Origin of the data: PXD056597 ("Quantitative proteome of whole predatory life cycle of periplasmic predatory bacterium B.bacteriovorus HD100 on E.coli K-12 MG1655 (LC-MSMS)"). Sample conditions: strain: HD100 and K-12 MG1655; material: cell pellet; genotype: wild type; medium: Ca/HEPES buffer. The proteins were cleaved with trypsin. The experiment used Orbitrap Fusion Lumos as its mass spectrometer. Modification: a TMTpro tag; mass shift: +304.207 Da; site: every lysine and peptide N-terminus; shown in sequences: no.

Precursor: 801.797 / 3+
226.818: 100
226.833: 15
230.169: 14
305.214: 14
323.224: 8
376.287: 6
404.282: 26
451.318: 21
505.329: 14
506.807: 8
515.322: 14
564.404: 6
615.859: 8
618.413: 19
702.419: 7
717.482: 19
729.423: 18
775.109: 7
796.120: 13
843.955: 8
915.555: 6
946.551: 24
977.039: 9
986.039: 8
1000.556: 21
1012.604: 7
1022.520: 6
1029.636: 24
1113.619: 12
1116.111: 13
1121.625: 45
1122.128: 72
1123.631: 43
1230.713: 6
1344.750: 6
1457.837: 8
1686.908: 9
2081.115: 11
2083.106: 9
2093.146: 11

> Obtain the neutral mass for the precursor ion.
M = (m/z − 1.00728) × 3 = 2402.369 Da.

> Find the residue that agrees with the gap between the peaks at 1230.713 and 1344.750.
Taking the difference yields 114.037, in agreement with asparagine (N), residue mass 114.043.

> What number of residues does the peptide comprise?
Its length is 16 residues.

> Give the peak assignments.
{"451.318": "y1 +K", "1029.636": "y6", "515.322": "y6++", "1230.713": "y8 +SN", "615.859": "y8++", "1344.750": "y9 +N", "1457.837": "y10 +I", "729.423": "y10++", "1686.908": "y12 +ND", "843.955": "y12++", "1000.556": "y15++ +TLV", "404.282": "b1 +V", "505.329": "b2 +T", "618.413": "b3 +L", "717.482": "b4 +V", "946.551": "b6 +ND", "977.039": "b15++", "915.555": "y5-NH3", "1012.604": "y6-NH3", "506.807": "y6-NH3++", "376.287": "a1", "796.120": "precursor-NH3+++", "305.214": "cleaved tag"}

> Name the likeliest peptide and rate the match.
VTLVNDINSNPPLRDK
Est. probability: 0.99

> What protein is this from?
Outer membrane protein beta-barrel domain-containing protein (Bd2985, Q6MJ08), residues 51 to 66.